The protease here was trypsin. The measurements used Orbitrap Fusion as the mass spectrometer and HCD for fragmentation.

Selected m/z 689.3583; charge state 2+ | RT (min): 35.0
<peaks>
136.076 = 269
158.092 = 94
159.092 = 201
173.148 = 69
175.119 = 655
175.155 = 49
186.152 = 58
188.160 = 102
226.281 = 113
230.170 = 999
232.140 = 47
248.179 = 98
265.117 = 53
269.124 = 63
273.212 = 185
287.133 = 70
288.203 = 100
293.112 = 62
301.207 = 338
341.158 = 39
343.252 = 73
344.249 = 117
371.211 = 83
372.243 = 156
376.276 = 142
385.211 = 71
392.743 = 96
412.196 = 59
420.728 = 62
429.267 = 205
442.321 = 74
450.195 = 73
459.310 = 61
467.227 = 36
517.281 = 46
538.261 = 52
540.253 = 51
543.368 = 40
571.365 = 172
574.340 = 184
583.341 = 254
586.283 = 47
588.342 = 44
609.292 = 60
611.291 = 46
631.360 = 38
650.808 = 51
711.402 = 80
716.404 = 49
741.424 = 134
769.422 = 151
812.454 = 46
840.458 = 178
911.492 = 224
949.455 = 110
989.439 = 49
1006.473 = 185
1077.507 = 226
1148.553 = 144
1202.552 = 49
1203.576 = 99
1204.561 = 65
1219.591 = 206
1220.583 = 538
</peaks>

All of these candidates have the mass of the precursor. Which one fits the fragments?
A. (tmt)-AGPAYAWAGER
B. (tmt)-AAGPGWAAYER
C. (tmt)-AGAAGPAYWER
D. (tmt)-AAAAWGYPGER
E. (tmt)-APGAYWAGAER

(tmt)-AAGPGWAAYER, candidate B. Tally of matched b and y ions: 4 for A, 15 for B, 6 for C, 6 for D and 4 for E.

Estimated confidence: 0.99
Assigned peaks: tag ion at 230.170 | y1 at 175.119 | b1 at 301.207 | Y immonium at 136.076 | b5 at 583.341 | y10 at 1077.507 | b8 at 911.492 | b3 at 429.267 | W immonium at 159.092 | a1 at 273.212 | y9 at 1006.473 | b7 at 840.458 | b2 at 372.243 | b6 at 769.422 | a6 at 741.424 | a2 at 344.249 | y8 at 949.455 | b10 at 1203.576 | y1-17 at 158.092 | y3-17 at 450.195 | y2-17 at 287.133 | internal YE at 293.112 | y5 at 609.292 | internal PGWA at 412.196 | internal YE-28 at 265.117 | y4 at 538.261 | y9-17 at 989.439 | internal PGW at 341.158 | y3 at 467.227